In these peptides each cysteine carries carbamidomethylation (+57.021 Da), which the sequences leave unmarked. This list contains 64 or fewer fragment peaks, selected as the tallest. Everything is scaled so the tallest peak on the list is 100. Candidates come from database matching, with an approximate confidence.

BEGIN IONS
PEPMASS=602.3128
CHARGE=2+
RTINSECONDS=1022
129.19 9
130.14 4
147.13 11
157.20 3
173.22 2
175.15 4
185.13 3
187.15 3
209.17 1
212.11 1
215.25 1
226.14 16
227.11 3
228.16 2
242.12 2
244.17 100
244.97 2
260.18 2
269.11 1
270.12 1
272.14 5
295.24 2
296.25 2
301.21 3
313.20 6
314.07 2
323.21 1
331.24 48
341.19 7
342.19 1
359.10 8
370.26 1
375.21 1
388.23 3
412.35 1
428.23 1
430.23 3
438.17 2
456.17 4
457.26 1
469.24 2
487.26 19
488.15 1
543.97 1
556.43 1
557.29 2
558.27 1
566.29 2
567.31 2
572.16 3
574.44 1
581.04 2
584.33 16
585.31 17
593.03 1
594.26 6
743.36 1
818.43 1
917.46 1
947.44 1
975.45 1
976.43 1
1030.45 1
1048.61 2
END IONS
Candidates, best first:
1. ENSLENEKLK, 0.99
Modified residues: none
Elemental formula: C50H86N14O20
Monoisotopic mass: 1202.6143 Da
Error: -2.7 ppm
Matched intensity: 54%
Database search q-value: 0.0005
Observed mass: 1202.611 Da
Identified fragments: 129.19 y1-H2O | 147.13 y1 | 226.14 b2-H2O | 242.12 y2-H2O | 244.17 b2 | 313.20 b3-H2O | 331.24 b3 | 388.23 y3

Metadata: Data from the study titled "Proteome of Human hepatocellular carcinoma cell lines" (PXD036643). The sample analysed here came from Homo sapiens. Sample conditions: run type: fraction series; strain: HCCLM3; material: cultured cells; health: hepatocellular carcinoma; medium: DMEM with 10% fetal bovine serum; extract: whole-cell lysate tryptic peptides, high-pH reversed-phase fractionated; fraction: 1. Proteolytic enzyme: trypsin. Instrument used: Q Exactive HF. Fragmentation used: HCD. The fragment scans are low resolution (about ±0.5 m/z).